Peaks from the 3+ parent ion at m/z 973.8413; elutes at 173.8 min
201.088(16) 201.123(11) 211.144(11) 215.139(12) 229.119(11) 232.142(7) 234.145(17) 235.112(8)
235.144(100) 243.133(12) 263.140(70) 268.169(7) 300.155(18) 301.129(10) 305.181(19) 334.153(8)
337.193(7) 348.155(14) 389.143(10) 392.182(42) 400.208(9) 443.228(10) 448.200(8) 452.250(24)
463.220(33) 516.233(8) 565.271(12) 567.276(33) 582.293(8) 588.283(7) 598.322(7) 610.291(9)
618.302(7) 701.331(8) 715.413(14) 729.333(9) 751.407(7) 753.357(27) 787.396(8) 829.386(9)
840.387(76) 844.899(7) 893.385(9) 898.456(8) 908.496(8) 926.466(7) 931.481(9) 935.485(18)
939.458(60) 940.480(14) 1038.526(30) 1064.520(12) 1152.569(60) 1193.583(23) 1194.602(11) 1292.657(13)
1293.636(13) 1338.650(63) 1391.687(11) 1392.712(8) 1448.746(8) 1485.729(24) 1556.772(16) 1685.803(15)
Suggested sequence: IENLQELVTAAQAFVVEEGYGLEALGR
How sure: highly likely
Other possibilities: n/a
Mods: none
Formula: C130H207N33O43
Mass error: -0.2 ppm
Share of listed intensity explained: 15%
Cleavages seen: 9 of 26
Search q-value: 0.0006
Protein's organism: Cupriavidus metallidurans
Observed mass: 2918.502 Da
What each peak is: 452.250 = b4-H2O, 1193.583 = y11, 935.485 = y9, 715.413 = y7, 940.480 = y18^2, 1292.657 = y12, 243.133 = b2, 215.139 = a2, 1064.520 = y10, 931.481 = y18-H2O^2, 598.322 = b5, 588.283 = y11-H2O^2, 232.142 = y2
Apparently also in the isolation window: YVEAFWNVVSWDFASK [z=2] - 234.145 = y2, 263.140 = b2, 305.181 = y3, 392.182 = b3, 463.220 = b4, 567.276 = y5, 610.291 = b5, 753.357 = y6, 840.387 = y7, 939.458 = y8, 1038.526 = y9, 1152.569 = y10, 1338.650 = y11, 1485.729 = y12, 1685.803 = y14

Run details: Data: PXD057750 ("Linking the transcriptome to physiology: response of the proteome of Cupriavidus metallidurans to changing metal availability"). The sample was sourced from Cupriavidus metallidurans CH34. The sample: medium: Tris-buffered mineral salt medium with sodium gluconate. Protein cleavage by trypsin. The instrument was Orbitrap Exploris 480, and the fragmentation method was HCD.